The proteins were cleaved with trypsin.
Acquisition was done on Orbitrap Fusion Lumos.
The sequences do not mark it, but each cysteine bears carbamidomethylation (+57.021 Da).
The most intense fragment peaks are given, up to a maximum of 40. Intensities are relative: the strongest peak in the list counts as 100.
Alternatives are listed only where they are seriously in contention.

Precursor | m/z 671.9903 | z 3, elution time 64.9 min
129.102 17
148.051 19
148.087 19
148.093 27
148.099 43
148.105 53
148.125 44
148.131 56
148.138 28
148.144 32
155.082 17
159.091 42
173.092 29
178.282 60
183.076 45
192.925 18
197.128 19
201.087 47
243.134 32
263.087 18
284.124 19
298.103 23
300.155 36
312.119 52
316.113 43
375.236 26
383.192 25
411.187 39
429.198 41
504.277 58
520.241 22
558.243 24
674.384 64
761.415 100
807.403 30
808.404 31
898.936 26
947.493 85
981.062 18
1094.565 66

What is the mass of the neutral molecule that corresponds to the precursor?
2012.949 Da, where the mass equals 3 times (m/z − 1.00728).

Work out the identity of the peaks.
Imm-W = 159.091, a2 = 173.092, b2-H2O = 183.076, b2 = 201.087, int. IE = 243.134, int. GIE = 300.155, b3-H2O = 312.119, y3 = 375.236, y4 = 504.277, int. FEDK = 520.241, y6 = 674.384, y7 = 761.415, y13^2 = 807.403, y15-NH3^2 = 898.936, y8 = 947.493, y9 = 1094.565

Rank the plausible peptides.
EAEAFEDKFWSGIELSR (very strong)

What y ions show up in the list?
y3, y4, y6, y7, y8, y9 and y13.

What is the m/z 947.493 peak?
The signal at m/z 947.493 corresponds to y8, namely the last 8 residues (WSGIELSR), charge 1+.